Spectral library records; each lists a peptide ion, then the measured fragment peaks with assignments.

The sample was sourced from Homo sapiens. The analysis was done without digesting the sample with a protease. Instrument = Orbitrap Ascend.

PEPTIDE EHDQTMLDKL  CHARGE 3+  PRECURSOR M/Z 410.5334
#1 (120.0808, 0.566)
#2 (123.0805, 0.107)
#3 (129.1023, 0.864)
#4 (136.0756, 0.471)
#5 (193.9802, 0.119)
#6 (211.9915, 0.209)
#7 (221.1036, 0.184)
#8 (226.1187, 0.439)
#9 (227.1031, 0.100)
#10 (230.0013, 0.746)
#11 (230.9986, 0.173)
#12 (233.1649, 1.000)
#13 (243.1596, 0.097)
#14 (244.1293, 0.251)
#15 (244.6582, 0.123) (y4 2+)
#16 (249.0986, 0.312) (b2-H2O)
#17 (249.1591, 0.334)
#18 (251.1663, 0.421)
#19 (256.5984, 0.226)
#20 (260.1966, 0.471) (y2)
#21 (261.1601, 0.156)
#22 (263.1422, 0.097)
#23 (265.6035, 0.496)
#24 (267.1089, 0.230) (b2)
#25 (269.1387, 0.115)
#26 (271.0272, 0.421)
#27 (273.0245, 0.236)
#28 (274.6093, 0.283)
#29 (276.0445, 0.107)
#30 (279.1614, 0.138)
#31 (316.1280, 0.135)
#32 (320.0717, 0.124)
#33 (339.2033, 0.112)
#34 (346.1400, 0.098)
#35 (357.1355, 0.101)
#36 (357.2141, 0.161) (y3-H2O)
#37 (364.1251, 0.299) (b3-H2O)
#38 (374.1674, 0.103)
#39 (375.1432, 0.135)
#40 (375.2245, 0.404) (y3)
#41 (381.1539, 0.158) (int(HDQ))
#42 (382.1354, 0.194) (b3)
#43 (384.9533, 0.230)
#44 (392.1447, 0.118)
#45 (392.1778, 0.311)
#46 (392.2094, 0.175)
#47 (392.2447, 0.114)
#48 (420.9754, 0.295)
#49 (456.9952, 0.897)
#50 (470.2975, 0.179) (y4-H2O)
#51 (482.2007, 0.134) (a4)
#52 (488.3078, 0.870) (y4)
#53 (492.1839, 0.152) (b4-H2O)
#54 (499.3181, 0.576)
#55 (510.1956, 0.194) (b4)
#56 (543.0483, 0.899)
#57 (575.2207, 0.220)
#58 (576.2120, 0.099)
#59 (593.2319, 0.510) (b5-H2O)
#60 (611.2415, 0.379) (b5)
#61 (619.3483, 0.136) (y5)
#62 (785.3014, 0.221)
#63 (821.3177, 0.615)
#64 (886.7640, 0.107)
Estimated probability: 0.99

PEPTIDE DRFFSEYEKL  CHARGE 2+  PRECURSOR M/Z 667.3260
#1 (129.1023, 0.256)
#2 (132.1021, 0.011) (y1)
#3 (133.0859, 0.030)
#4 (135.0358, 0.012)
#5 (136.0757, 0.061) (Y immonium)
#6 (149.0452, 0.016)
#7 (157.0973, 0.011)
#8 (166.0863, 0.011)
#9 (177.1123, 0.011)
#10 (184.0733, 0.018)
#11 (221.0842, 0.019)
#12 (222.1237, 0.011)
#13 (225.0430, 0.019)
#14 (233.1652, 0.024)
#15 (239.1536, 0.046)
#16 (240.1344, 0.092)
#17 (243.1710, 0.014) (y2-NH3)
#18 (255.1093, 0.016) (b2-NH3)
#19 (258.1450, 0.014)
#20 (260.1968, 0.097) (y2)
#21 (267.1331, 0.013)
#22 (272.1347, 0.013) (b2)
#23 (279.1347, 0.014)
#24 (281.0499, 0.011)
#25 (293.1145, 0.015)
#26 (341.0181, 0.135)
#27 (355.0701, 0.052)
#28 (359.0279, 0.064)
#29 (389.2393, 0.022) (y3)
#30 (429.0887, 0.028)
#31 (552.3042, 0.015) (y4)
#32 (566.2744, 0.016) (b4)
#33 (646.2573, 0.010)
#34 (650.2259, 0.011)
#35 (653.3042, 0.019) (b5)
#36 (658.8193, 0.023)
#37 (659.3069, 0.011)
#38 (754.3531, 0.013) (a6)
#39 (760.8427, 0.014)
#40 (782.3470, 0.187) (b6)
#41 (823.4289, 0.047)
#42 (859.1703, 0.062)
#43 (914.2901, 0.010)
#44 (917.4146, 0.040) (a7)
#45 (945.4079, 0.176) (b7)
#46 (959.4243, 0.032)
#47 (1046.4635, 0.149) (a8)
#48 (1074.4532, 0.582) (b8)
#49 (1091.4763, 0.016)
#50 (1202.5443, 0.021) (b9)
#51 (1218.6157, 0.060) (y9)
#52 (1220.5511, 0.139)
#53 (1297.6273, 0.029)
#54 (1315.6278, 0.060)
#55 (1333.6420, 1.000) (precursor)
Estimated probability: 0.99

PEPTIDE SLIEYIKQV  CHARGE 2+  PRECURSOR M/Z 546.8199
#1 (120.0808, 0.391)
#2 (132.1021, 0.076)
#3 (133.0863, 0.140)
#4 (136.0759, 0.229) (Y immonium)
#5 (166.0865, 0.275)
#6 (173.1287, 1.000) (a2)
#7 (177.1123, 0.052)
#8 (182.0813, 0.092)
#9 (184.0735, 0.064)
#10 (187.1444, 0.051)
#11 (199.1809, 0.148)
#12 (201.1234, 0.238) (b2)
#13 (215.1391, 0.233)
#14 (227.1759, 0.076)
#15 (228.1343, 0.107) (y2-H2O)
#16 (229.1186, 0.118) (y2-NH3)
#17 (231.1134, 0.098)
#18 (233.1642, 0.047)
#19 (242.1862, 0.082)
#20 (243.1344, 0.290)
#21 (246.1453, 0.139) (y2)
#22 (249.1605, 0.063)
#23 (257.1971, 0.205)
#24 (277.1186, 0.336)
#25 (293.1133, 0.076)
#26 (314.2073, 0.104) (b3)
#27 (374.2398, 0.272) (y3)
#28 (406.1969, 0.125) (int(IEY))
#29 (443.2503, 0.071) (b4)
#30 (472.2511, 0.070)
#31 (487.3237, 0.135) (y4)
#32 (514.7620, 0.046)
#33 (519.2822, 0.065) (int(LIEY))
#34 (534.2927, 0.046) (int(EYIK))
#35 (573.2966, 0.143)
#36 (606.3139, 0.063) (b5)
#37 (650.3855, 0.361) (y5)
#38 (658.3893, 0.071)
#39 (662.3514, 0.117)
#40 (668.3749, 0.050)
#41 (686.3838, 0.604)
#42 (718.4185, 0.069)
#43 (719.3975, 0.049) (b6)
#44 (733.3859, 0.057)
#45 (761.4219, 0.062) (y6-H2O)
#46 (762.4053, 0.100) (y6-NH3)
#47 (771.4764, 0.181)
#48 (775.4367, 0.092)
#49 (779.4324, 0.403) (y6)
#50 (799.3805, 0.069)
#51 (799.4682, 0.815)
#52 (815.4332, 0.048)
#53 (847.4906, 0.048) (b7)
#54 (849.3544, 0.124)
#55 (864.4955, 0.055)
#56 (865.4855, 0.252)
#57 (875.4897, 0.088) (y7-NH3)
#58 (892.5176, 0.344) (y7)
#59 (900.5132, 0.066)
#60 (928.5107, 0.735)
#61 (961.5123, 0.064)
#62 (962.4332, 0.069)
#63 (978.5727, 0.054)
#64 (995.4955, 0.197)
Estimated probability: 0.99